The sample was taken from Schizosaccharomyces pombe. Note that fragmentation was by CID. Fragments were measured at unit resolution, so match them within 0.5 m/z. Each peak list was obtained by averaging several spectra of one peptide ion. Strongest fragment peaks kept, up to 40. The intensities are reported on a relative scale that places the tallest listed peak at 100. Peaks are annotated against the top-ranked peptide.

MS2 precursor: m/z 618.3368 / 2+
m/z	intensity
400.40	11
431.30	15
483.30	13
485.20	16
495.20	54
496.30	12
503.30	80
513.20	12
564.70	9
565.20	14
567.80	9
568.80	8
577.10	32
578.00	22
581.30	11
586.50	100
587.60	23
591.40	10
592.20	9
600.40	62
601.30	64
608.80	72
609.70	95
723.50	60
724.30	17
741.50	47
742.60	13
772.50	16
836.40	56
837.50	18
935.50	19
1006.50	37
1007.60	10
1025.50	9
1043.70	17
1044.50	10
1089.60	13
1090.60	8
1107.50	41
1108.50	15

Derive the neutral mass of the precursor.
First m/z − 1.00728, then × 2: 1234.659 Da.

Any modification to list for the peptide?
Yes, the peptide has oxidation on M9.

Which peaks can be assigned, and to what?
ion	m/z
y(4)	495.20
y(7)	836.40
y(8)	935.50
y(9)	1006.50
y(10)	1107.50
b(4)	400.40
b(5)	513.20
b(7)	741.50
b(10)	1089.60
y(6) or b(7)-18	723.50
p-18^2	609.70
b(7) M+1	742.60
y(9) M+1	1007.60
b(10) M+1	1090.60
y(10) M+1	1108.50

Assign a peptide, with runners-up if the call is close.
KTAVIIDNM[Oxidation]SK - high, 99%

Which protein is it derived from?
Elongation factor 3 (tef3, O94489), residues 270 to 280.